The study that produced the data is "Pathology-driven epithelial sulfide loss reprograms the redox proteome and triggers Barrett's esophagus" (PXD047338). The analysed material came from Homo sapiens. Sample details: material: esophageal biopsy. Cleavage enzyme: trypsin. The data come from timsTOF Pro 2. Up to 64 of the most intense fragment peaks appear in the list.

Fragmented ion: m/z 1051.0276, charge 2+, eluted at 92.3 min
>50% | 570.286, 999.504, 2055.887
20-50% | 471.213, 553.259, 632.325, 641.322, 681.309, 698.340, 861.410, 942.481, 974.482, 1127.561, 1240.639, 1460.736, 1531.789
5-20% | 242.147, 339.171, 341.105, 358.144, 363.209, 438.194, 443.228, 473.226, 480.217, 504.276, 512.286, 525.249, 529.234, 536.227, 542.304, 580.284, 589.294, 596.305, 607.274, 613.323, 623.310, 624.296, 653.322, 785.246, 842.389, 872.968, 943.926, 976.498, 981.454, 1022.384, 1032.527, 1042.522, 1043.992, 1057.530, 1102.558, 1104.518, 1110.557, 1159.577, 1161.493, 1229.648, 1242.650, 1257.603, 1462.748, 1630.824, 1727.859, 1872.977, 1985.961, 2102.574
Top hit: NN[Deamidated]QLVAGYLQGPNVNLEEK
Posterior probability: 65%
Other candidates: N[Deamidated]NQLVAGYLQGPNVNLEEK (prob. 20%); NNQ[Deamidated]LVAGYLQGPNVNLEEK (prob. 10%)
Annotation, assuming the first:
y5: 632.325
y8: 942.481
y9: 999.504
y10: 1127.561
y11: 1240.639
y13: 1460.736
y14: 1531.789
y15: 1630.824
b4: 471.213
b5: 570.286
b6: 641.322
b7: 698.340
b8: 861.410
b9: 974.482
b10: 1102.558
b11: 1159.577
y10-NH3: 1110.557
b3-NH3: 341.105
b5-NH3: 553.259
b6-H2O: 623.310
b6-NH3: 624.296
b7-NH3: 681.309
a6: 613.323
prec-NH3++: 1042.522
int. QL: 242.147